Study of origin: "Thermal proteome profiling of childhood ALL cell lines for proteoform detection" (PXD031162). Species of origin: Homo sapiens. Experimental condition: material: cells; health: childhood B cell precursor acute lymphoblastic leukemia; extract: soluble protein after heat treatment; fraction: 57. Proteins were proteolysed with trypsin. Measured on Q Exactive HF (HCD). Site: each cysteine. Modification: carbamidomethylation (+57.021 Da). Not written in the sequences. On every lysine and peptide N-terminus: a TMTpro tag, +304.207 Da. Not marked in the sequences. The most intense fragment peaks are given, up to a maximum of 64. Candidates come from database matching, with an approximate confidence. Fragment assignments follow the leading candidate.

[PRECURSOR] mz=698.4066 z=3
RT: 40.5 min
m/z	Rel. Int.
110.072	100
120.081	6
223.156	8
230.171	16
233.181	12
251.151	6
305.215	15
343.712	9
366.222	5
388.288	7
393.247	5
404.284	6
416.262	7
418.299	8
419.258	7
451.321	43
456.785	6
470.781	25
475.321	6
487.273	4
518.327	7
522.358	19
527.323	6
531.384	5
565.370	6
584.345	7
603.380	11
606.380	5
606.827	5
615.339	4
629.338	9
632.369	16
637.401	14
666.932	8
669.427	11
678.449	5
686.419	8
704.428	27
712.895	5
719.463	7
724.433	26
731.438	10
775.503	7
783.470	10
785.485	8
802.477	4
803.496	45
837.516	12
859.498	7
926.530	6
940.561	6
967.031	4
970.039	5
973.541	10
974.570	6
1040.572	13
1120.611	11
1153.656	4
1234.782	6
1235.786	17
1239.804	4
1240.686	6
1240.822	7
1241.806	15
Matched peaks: 451.32 y1, 522.36 y2, 669.43 y3, 783.47 y4, 926.53 y5, 1040.57 y6, 1153.66 y7, 475.32 b2, 603.38 b3, 704.43 b4, 803.50 b5, 940.56 b6, 470.78 b6^2, 527.32 b7^2, 584.35 b8^2, 712.90 b10^2, 686.42 b4-H2O, 785.49 b5-H2O, 775.50 a5, 223.16 internal HI-CO, 251.15 internal HI, 110.07 immonium H, 120.08 immonium F, 305.22 whole tag
Putative IDs:
- GLQTVHINE(+14.02)NFAK, probability 90%
Formula: C82[13C]14H155N21[15N]4O26
Precursor mass error: +2.6 ppm
Matched intensity: 55%
Backbone bonds with an ion: 11 of 12
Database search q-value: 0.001
Species: Homo sapiens
Precursor neutral mass: 2092.198 Da
Residues whose order the peaks leave open: G1-L2